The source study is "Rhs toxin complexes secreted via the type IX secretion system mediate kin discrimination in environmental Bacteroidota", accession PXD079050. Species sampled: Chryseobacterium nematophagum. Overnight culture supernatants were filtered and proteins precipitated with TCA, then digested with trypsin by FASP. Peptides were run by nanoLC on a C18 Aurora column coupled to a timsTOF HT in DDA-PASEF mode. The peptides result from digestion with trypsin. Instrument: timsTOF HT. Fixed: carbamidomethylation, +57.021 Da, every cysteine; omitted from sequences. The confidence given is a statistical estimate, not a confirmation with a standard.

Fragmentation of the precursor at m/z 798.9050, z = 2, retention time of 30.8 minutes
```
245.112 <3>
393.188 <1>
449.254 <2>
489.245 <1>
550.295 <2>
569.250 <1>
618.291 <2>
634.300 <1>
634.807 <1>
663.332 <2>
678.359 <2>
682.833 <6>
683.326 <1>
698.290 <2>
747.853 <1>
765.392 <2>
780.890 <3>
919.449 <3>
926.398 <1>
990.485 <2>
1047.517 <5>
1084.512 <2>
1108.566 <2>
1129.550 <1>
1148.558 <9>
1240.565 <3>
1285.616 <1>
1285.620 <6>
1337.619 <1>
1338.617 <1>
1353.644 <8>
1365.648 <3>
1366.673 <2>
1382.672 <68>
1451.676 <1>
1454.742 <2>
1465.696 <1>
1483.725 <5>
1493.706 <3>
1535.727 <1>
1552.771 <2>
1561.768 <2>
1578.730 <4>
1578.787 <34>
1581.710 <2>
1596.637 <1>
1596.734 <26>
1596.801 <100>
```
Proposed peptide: LTPHTGASTLEAQDR
Estimated confidence: 0.99
Modified residues: none | Chemical formula: C66H109N21O25 | Calculated mass: 1595.7903 Da | Precursor mass error: +3.2 ppm | Backbone bonds with an ion: 10 of 14 | Cleavage: one end was not made by the enzyme
What each peak is: 393.188 internal PHTG | 449.254 b4 | 489.245 y4 | 550.295 b5 | 618.291 y5 | 634.300 y12-H2O²⁺ | 634.807 y12-NH3²⁺ | 678.359 b7 | 682.833 y13-H2O²⁺ | 683.326 y13-NH3²⁺ | 765.392 b8 | 919.449 y8 | 990.485 y9 | 1047.517 y10 | 1108.566 b11 | 1148.558 y11 | 1285.616 y12 | 1365.648 y13-NH3 | 1382.672 y13 | 1465.696 y14-H2O | 1483.725 y14 | 1596.801 precursor